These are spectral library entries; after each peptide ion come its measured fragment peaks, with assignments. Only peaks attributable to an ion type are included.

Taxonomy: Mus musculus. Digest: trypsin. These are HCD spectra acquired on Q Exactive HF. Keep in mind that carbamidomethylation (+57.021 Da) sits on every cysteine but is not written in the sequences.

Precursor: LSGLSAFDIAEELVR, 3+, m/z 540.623
120.080	100	Imm-F
175.119	47	y_1
201.123	18	b_2
240.131	10	b_3-H2O
258.143	9	b_3
274.185	9	y_2
516.311	18	y_4
645.353	63	y_5
716.390	47	y_6
Reliability: 99%

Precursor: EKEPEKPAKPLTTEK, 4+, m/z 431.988
129.102	100	y_1-H2O
130.086	15	y_1-NH3
147.112	19	y_1
185.091	3	b_3-H2O²⁺
240.133	22	b_2-H2O
258.144	7	b_2
276.154	3	y_2
297.191	8	internal-KPA
344.696	5	y_6²⁺
355.196	4	internal-KEP
369.175	13	b_3-H2O
377.201	6	y_3
387.186	3	b_3
466.228	4	b_4-H2O
478.248	10	y_4
492.788	9	y_9²⁺
591.332	4	y_5
595.269	4	b_5-H2O
670.373	3	y_6-H2O
688.383	16	y_6
Reliability: 99%

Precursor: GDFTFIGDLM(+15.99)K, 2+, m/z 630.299
120.080	100	Imm-F
129.102	12	y_1-H2O
130.086	5	y_1-NH3
147.112	8	y_1
230.150	2	y_2-CH4SO
286.138	2	internal-IGD
294.147	6	y_2
320.122	2	b_3
403.160	5	b_4-H2O
407.232	2	y_3
515.283	7	y_5-CH4SO
579.281	6	y_5
628.369	6	y_6-CH4SO
692.364	3	y_6
775.433	6	y_7-CH4SO
839.436	2	y_7
Reliability: 99%

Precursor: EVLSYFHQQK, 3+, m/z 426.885
120.080	100	Imm-F
129.102	23	y_1-H2O
130.086	12	y_1-NH3
136.075	48	Imm-Y
138.091	13	y_2²⁺
147.112	20	y_1
201.122	39	a_2
211.106	5	b_2-H2O
223.107	62	internal-SY-CO
229.117	4	b_2
251.102	13	internal-SY
257.124	4	internal-QQ
258.143	5	y_2-NH3
266.124	12	internal-HQ
270.647	7	y_4²⁺
285.133	8	internal-FH
344.181	8	y_5²⁺
385.217	14	y_3-H2O
386.201	17	y_3-NH3
394.182	3	internal-HQQ
403.230	8	y_3
413.194	11	internal-FHQ
469.227	15	y_7²⁺
535.227	4	internal-SYFH
540.287	25	y_4
670.329	6	y_5-NH3
687.354	25	y_5
937.452	10	y_7
Reliability: 99%